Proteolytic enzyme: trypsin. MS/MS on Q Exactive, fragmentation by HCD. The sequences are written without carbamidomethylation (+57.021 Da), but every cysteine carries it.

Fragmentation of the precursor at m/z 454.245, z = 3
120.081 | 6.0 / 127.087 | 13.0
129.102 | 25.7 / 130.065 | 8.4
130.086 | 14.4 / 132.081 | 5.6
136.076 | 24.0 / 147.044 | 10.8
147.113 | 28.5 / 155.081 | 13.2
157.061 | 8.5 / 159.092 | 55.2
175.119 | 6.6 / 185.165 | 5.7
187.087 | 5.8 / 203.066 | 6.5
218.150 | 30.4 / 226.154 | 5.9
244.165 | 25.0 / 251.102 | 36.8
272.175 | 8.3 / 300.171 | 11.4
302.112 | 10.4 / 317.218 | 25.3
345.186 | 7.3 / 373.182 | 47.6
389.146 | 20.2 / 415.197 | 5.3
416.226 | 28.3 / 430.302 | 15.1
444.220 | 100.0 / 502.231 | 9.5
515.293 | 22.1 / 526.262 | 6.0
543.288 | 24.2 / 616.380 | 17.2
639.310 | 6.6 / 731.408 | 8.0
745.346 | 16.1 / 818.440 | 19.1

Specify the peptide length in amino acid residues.
Peptide length = 12 residues.

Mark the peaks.
147.113 y1
218.150 y2
317.218 y3
430.302 y4
616.380 y5
731.408 y6
818.440 y7
373.182 b3
444.220 b4
543.288 b5
745.346 b7
129.102 y1-H2O
130.086 y1-NH3
526.262 b5-NH3
345.186 a3
416.226 a4
515.293 a5
203.066 internal-SD
272.175 internal-WL-CO
300.171 internal-WL
302.112 internal-DW
389.146 internal-SDW
415.197 internal-DWL
502.231 internal-SDWL
159.092 imm(W)

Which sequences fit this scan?
RSEAVSDWLVAK
Certainty: 99%